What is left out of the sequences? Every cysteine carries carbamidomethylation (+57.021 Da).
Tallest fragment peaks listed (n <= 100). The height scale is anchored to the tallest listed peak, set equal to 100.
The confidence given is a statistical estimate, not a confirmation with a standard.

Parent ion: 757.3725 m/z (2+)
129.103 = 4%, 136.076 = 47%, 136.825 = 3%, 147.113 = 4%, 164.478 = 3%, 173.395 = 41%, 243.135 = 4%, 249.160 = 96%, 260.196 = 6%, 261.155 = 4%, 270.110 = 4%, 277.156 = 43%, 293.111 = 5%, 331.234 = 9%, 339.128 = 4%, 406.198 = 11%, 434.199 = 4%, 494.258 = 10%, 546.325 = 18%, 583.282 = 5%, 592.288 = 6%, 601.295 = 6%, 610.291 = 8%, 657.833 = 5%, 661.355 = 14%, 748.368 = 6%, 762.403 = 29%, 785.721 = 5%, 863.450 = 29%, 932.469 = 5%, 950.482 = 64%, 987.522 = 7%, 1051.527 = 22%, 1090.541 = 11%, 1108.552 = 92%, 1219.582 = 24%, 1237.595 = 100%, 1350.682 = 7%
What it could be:
#1 YLEGTSTTDSQALK (confidence 99%)
Modifications: none
Error: -0.2 ppm
Matched intensity: 85%
Bond coverage: 12 of 13
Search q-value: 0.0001
Source protein: DUF5666 domain-containing protein (FEAC_11710, A0A0D8FUU3)
Protein positions: 99-112
Neutral mass: 1512.730 Da
Assigned peaks: y12+ = 1237.595, a2+ = 249.160, y11+ = 1108.552, y9+ = 950.482, immonium Y = 136.076, b2+ = 277.156, y7+ = 762.403, y8+ = 863.450, y12-H2O+ = 1219.582, y10+ = 1051.527, y5+ = 546.325, y6+ = 661.355, b3+ = 406.198, y11-H2O+ = 1090.541, y3+ = 331.234, y12-H2O++ = 610.291, y13+ = 1350.682, y2+ = 260.196, precursor-H2O++ = 748.368, y9-H2O+ = 932.469, internal LE = 243.135, y1-H2O+ = 129.103, y1+ = 147.113

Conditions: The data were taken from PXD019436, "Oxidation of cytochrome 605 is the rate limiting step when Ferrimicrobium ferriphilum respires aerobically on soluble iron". The sample comes from Ferrimicrobium acidiphilum DSM 19497. Conditions of this sample: run type: fraction series; strain: DSM 19497; material: cells; fraction: basic reverse phase fraction 05. Digest: trypsin. Instrument used: Orbitrap Fusion. Fragmentation used: HCD.